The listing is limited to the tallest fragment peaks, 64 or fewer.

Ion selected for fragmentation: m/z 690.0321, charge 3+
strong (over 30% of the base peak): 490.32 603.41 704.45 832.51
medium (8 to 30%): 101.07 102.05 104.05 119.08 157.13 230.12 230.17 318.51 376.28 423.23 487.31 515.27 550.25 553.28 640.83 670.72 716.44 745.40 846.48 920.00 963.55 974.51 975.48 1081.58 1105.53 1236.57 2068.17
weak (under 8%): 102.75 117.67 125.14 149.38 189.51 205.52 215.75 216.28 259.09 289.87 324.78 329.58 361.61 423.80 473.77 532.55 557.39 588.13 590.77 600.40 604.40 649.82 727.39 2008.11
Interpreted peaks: 101.07: Q immonium, 102.05: E immonium, 104.05: M immonium, 230.12: b2, 230.17: intact tag, 376.28: y1, 423.23: b5 2+, 473.77: y6-NH3 2+, 487.31: int(EK(+229.16)), 490.32: y2, 553.28: b7 2+, 603.41: y3, 704.45: y4, 745.40: int(EK(+229.16)EE), 832.51: y5, 846.48: y10-H2O 2+, 920.00: y11 2+, 963.55: y6, 974.51: b6, 1105.53: b7, 1236.57: b8
Leading candidate: TQEK(+229.16)EEMMQTLNK(+229.16)
Conf.: secure
Modified residues: a TMT 6/10/11-plex tag on K4 and a TMT 6/10/11-plex tag on K13
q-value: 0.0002
Protein: Disheveled-associated activator of morphogenesis 1 (Daam1, Q8BPM0)
Location: 477-489
Taxon: Mus musculus
Order taken from the database: T1-Q2, E3-E5

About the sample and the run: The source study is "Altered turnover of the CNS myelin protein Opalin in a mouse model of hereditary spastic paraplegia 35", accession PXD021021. The material is from Mus musculus. The protein sample was treated with trypsin for digestion. The mass spectrometer used for acquisition was LTQ Orbitrap Velos. Fragments with a clear isotope pattern were recalculated as singly charged ions.